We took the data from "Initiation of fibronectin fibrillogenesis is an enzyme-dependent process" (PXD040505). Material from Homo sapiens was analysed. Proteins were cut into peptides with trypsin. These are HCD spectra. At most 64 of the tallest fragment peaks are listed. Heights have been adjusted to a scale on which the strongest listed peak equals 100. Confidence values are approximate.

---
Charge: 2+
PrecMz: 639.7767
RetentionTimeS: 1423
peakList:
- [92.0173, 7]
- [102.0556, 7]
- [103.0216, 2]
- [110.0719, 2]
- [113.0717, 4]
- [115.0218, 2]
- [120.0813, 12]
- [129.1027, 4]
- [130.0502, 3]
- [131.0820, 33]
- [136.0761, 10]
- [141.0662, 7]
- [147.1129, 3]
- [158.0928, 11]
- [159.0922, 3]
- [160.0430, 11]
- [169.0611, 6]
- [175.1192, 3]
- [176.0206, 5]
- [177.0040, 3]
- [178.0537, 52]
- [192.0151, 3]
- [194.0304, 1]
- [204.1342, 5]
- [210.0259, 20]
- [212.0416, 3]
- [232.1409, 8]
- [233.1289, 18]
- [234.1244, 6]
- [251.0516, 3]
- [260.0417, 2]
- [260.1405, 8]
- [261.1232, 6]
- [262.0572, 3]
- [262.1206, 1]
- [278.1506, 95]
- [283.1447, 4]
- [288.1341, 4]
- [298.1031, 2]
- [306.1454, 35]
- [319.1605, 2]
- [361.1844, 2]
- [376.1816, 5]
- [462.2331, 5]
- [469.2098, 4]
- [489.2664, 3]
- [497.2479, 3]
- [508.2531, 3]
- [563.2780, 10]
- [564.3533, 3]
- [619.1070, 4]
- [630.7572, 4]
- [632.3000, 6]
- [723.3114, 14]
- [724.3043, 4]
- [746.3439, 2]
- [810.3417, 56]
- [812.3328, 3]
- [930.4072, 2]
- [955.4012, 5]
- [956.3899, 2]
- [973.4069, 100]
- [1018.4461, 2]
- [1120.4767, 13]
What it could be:
1) (+57.02)-TFYSC(+57.02)TTEGR (prob. 80%)
Peak labels:
102.0556	immonium E
120.0813	immonium F
131.0820	a(1)+
136.0761	immonium Y
158.0928	y(1)-NH3+
175.1192	y(1)+
232.1409	y(2)+
278.1506	a(2)+
288.1341	b(2)-H2O+
306.1454	b(2)+
361.1844	y(3)+
462.2331	y(4)+
469.2098	b(3)+
563.2780	y(5)+
723.3114	y(6)+
810.3417	y(7)+
955.4012	y(8)-H2O+
973.4069	y(8)+
1120.4767	y(9)+